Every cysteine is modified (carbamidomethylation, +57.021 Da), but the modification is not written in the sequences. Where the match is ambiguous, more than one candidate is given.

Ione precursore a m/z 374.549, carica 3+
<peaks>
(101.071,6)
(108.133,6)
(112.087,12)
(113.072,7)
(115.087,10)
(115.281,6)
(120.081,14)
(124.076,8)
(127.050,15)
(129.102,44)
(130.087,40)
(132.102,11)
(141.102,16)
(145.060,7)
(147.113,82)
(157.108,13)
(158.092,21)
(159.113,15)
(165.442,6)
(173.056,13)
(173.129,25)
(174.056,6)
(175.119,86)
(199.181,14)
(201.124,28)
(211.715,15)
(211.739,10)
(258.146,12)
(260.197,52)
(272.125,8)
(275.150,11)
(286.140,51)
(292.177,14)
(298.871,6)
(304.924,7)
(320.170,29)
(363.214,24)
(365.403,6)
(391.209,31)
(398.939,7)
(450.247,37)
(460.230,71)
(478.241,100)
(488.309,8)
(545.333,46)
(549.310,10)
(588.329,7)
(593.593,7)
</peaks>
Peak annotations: 147.113 -> y1 | 260.197 -> y2 | 488.309 -> y4 | 545.333 -> y5 | 320.170 -> b2 | 391.209 -> b3 | 478.241 -> b4 | 129.102 -> y1-18 | 130.087 -> y1-17 | 460.230 -> b4-18 | 292.177 -> a2 | 363.214 -> a3 | 450.247 -> a4 | 145.060 -> int GD-28 | 173.056 -> int GD | 258.146 -> int ASV | 272.125 -> int VGD | 286.140 -> int GDI | 112.087 -> imm R-17
Possible peptides:
1) RYASVGDIIK, probability 99%
Mods: none
Chemical formula: C50H84N14O15
Monoisotopic mass: 1120.6241 Da
Share of listed intensity explained: 63%
Bonds covered: 7 of 9
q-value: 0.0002
Protein's organism: Cupriavidus necator

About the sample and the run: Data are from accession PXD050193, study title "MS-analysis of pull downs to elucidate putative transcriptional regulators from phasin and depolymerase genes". This sample is of Cupriavidus necator H16 origin. The sample: strain: Re2058/pCB113 (derived from H16); material: promoter pull-down eluate from crude protein extract; medium: mineral salts medium with canola oil and urea; treatment: promoter DNA pull-down. Digested with trypsin. The data come from Q Exactive HF. Fragment peaks have been charge-reduced to 1+ wherever their charge could be determined.